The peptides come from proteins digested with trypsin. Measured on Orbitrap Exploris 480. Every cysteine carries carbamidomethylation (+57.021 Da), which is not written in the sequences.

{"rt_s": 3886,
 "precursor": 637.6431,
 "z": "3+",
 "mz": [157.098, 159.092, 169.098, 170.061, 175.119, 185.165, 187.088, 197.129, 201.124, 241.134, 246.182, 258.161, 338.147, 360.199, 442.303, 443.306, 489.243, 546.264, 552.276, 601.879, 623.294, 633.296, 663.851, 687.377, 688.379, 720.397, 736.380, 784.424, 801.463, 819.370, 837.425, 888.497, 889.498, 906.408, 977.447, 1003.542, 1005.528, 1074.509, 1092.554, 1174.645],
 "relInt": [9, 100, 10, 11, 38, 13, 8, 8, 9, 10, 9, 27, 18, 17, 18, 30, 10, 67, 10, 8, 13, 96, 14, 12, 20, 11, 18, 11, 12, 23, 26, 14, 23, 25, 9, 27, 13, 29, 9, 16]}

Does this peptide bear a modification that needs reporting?
No, nothing to report.

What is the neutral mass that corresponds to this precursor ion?
By the relation M = (m/z − 1.00728) × 3, M is 1909.907 Da.

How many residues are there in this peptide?
17 amino acid residues.

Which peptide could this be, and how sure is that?
WVAEHITPASWSGEANR
Estimated probability: 0.99

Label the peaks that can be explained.
175.12 y(1)
360.20 y(3)
489.24 y(4)
546.26 y(5)
633.30 y(6)
819.37 y(7)
906.41 y(8)
977.45 y(9)
1074.51 y(10)
623.29 b(5)
736.38 b(6)
837.43 b(7)
1005.53 b(9)
1092.55 b(10)
258.16 a(2)
169.10 int(PA)
338.15 int(AEH)
159.09 immonium W

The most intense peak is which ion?
You are looking at immonium W at m/z 159.092, which corresponds to the immonium ion of tryptophan.

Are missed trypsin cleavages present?
Missed cleavages: none.

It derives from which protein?
Endonuclease (CHLRE_08g362750v5, A0A2K3DGL6), residues 75 to 91.

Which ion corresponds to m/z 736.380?
m/z 736.380 is identified as b(6), representing the first 6 residues (WVAEHI), charge 1+.